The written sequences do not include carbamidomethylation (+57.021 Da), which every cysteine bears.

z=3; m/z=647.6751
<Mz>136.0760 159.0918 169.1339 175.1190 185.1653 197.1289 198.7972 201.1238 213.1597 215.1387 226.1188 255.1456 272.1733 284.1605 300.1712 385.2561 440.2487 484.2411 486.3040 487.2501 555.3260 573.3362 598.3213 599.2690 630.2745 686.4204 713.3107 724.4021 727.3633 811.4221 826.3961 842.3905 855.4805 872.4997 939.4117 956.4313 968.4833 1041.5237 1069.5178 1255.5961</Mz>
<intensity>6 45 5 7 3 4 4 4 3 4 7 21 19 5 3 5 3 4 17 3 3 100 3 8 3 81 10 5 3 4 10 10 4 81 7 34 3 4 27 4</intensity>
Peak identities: immonium W (159.0918) | int PV-CO (169.1339) | y1 (175.1190) | int PV (197.1289) | int IS (201.1238) | int TI (215.1387) | b2-H2O (226.1188) | y2-NH3 (255.1456) | y2 (272.1733) | int PVS (284.1605) | int IW (300.1712) | y3 (385.2561) | b4 (440.2487) | int PVSAE (484.2411) | y4 (486.3040) | y5-H2O (555.3260) | y5 (573.3362) | b6 (598.3213) | int PVSAED (599.2690) | y6 (686.4204) | b7 (727.3633) | b8 (842.3905) | y7-NH3 (855.4805) | y7 (872.4997) | b9-NH3 (939.4117) | b9 (956.4313) | a10 (1041.5237) | b10 (1069.5178) | b11 (1255.5961)
Top hit: DKPVSAEDNIWISTIPR (0.99)
Molecular formula: C86H137N23O28 | Monoisotopic mass: 1940.0003 Da | Precursor mass error: +1.6 ppm | Cleavages seen: 12 of 16 | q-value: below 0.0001 | Protein match: DUF3160 domain-containing protein (TPHV1_20010, A0A0B7GSM1) | Residues: 444-460

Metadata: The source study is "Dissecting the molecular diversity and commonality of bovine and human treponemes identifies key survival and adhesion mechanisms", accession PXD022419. The sample: organism: Treponema phagedenis; material: cell pellet. enzyme=trypsin. Data acquired on Q Exactive.